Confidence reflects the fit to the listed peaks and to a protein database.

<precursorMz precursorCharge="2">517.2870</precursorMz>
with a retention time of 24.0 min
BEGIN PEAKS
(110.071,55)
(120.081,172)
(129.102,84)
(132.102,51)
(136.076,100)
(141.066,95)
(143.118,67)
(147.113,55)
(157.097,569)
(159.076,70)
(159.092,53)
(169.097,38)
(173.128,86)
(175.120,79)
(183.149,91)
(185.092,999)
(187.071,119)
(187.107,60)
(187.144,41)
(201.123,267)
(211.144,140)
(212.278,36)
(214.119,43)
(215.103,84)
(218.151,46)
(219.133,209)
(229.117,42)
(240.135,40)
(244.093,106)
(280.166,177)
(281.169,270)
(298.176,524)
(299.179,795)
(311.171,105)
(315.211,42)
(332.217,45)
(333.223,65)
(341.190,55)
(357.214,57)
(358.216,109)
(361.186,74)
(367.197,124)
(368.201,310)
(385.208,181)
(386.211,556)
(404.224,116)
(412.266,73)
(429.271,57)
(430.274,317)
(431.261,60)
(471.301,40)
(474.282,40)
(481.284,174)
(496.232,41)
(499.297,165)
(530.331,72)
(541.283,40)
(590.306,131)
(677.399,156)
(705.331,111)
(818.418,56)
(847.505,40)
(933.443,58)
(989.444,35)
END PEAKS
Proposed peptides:
#1 ADGLFVNVAK (0.90)
Mods: none
Theoretical neutral mass: 1032.5604 Da
Explained intensity: 14%
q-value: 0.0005
Taxon: Saccharomyces cerevisiae
Neutral mass: 1032.559 Da
Peptide ends: one end was not made by the enzyme
Order not fixed by the main ion series: A1-D2, N7-V8
Ions assigned: y1 = 147.11; y2 = 218.15; y4 = 431.26; y5 = 530.33; y6 = 677.40; y8 = 847.51; b2 = 187.07; b3 = 244.09; y1-H2O = 129.10; y2-NH3 = 201.12; a2 = 159.08; immonium F = 120.08

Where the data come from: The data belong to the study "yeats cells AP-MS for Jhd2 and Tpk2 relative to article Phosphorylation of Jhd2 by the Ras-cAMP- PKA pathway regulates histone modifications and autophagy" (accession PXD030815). Source species: Saccharomyces cerevisiae. Recorded for this sample: material: affinity-purified protein complexes from cell lysate; medium: YPD rich medium; time: grown to OD600 1.0; extract: anti-FLAG or IgG bead affinity purification, on-bead trypsin digest. Proteins were digested with trypsin. These are HCD spectra acquired on Q Exactive HF.